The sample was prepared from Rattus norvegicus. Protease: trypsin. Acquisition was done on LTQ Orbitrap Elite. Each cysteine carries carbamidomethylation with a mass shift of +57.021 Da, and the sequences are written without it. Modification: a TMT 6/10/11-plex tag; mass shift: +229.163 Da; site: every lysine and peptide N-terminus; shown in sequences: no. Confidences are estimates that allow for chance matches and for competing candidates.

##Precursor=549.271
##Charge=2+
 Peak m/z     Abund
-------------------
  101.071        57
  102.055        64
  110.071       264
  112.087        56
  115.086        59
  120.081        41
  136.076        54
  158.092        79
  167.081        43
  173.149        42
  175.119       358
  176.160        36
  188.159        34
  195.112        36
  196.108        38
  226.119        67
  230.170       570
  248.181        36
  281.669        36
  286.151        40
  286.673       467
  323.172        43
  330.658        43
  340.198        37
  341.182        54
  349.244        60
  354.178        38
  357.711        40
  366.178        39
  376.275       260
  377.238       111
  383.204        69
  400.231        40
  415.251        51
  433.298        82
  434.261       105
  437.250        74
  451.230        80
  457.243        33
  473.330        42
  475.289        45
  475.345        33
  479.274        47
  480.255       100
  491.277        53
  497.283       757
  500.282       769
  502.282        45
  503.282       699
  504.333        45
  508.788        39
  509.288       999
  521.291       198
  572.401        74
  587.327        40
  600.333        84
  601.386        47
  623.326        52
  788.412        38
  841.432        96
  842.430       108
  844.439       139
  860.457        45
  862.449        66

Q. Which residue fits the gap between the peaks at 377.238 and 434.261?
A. For a gap of 57.023, the match is glycine (G), with residue mass 57.021.

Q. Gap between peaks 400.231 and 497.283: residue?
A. Gap of 97.052 observed, consistent with residue mass 97.053 for proline (P).

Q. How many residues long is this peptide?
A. Residue count: 7.

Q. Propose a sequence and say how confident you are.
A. FGS[Phospho]PPQR [very strong]

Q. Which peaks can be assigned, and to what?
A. Imm-Q (101.07), Imm-R-NH3 (112.09), Imm-F (120.08), y1-NH3 (158.09), y1 (175.12), int(PP) (195.11), int(PQ) (226.12), whole tag (230.17), y2-NH3 (286.15), int(PPQ) (323.17), a1 (349.24), b1 (377.24), y3-NH3 (383.20), y3 (400.23), b2 (434.26), y4-H2O (479.27), y4-NH3 (480.26), y4 (497.28), precursor-H3PO4²⁺ (500.28), b3-H3PO4 (503.28), b4-H3PO4 (600.33), y6-H3PO4 (623.33)

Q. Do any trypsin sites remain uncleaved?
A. The peptide contains none.